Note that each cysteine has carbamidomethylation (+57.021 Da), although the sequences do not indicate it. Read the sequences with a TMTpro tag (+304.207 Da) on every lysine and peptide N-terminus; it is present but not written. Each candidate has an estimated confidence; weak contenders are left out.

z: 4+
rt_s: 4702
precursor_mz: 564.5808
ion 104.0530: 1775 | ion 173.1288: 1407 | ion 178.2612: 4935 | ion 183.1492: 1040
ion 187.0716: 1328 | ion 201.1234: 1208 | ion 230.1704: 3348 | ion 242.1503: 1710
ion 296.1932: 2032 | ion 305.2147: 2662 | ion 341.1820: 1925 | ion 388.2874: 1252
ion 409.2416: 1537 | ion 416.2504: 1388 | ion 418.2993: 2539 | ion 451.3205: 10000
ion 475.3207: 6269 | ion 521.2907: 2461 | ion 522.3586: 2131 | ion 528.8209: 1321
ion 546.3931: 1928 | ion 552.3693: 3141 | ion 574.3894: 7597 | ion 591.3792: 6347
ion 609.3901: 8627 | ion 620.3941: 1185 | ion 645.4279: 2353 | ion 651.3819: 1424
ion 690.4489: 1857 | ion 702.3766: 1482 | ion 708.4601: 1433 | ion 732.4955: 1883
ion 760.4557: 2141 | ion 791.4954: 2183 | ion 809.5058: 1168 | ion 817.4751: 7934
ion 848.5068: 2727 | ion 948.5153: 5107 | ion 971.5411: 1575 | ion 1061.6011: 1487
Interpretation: LGVADGMLQTGVTVGTK
Estimated probability: 0.99
Alternative assignments: none
Chemical formula: C86[13C]14H173N21[15N]4O30S; Precursor mass error: +3.9 ppm; Intensity explained: 73%; Bond coverage: 13 of 16; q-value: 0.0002; Source protein: NAD(P)H oxidoreductase RTN4IP1, mitochondrial (Rtn4ip1, Q924D0); Position in protein: 311-327; Precursor neutral mass: 2254.294 Da
Annotation:
- imm M, 104.0530
- int VT-CO, 173.1288
- int AD, 187.0716
- int VT, 201.1234
- int LQ, 242.1503
- y3-H2O++, 296.1932
- tag ion, 305.2147
- b1, 418.2993
- y1, 451.3205
- b2, 475.3207
- a3, 546.3931
- y2, 552.3693
- b3, 574.3894
- y3-H2O, 591.3792
- y3, 609.3901
- b4, 645.4279
- y4-H2O, 690.4489
- y4, 708.4601
- b5, 760.4557
- y5-H2O, 791.4954
- y5, 809.5058
- b6, 817.4751
- b7, 948.5153
- b8, 1061.6011

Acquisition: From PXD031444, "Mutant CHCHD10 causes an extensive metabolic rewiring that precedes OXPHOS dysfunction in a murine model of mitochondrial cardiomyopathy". The sample was prepared from Mus musculus. Conditions of this sample: material: heart. The proteins underwent trypsin digestion. Acquisition details: instrument Orbitrap Fusion Lumos, fragmentation HCD.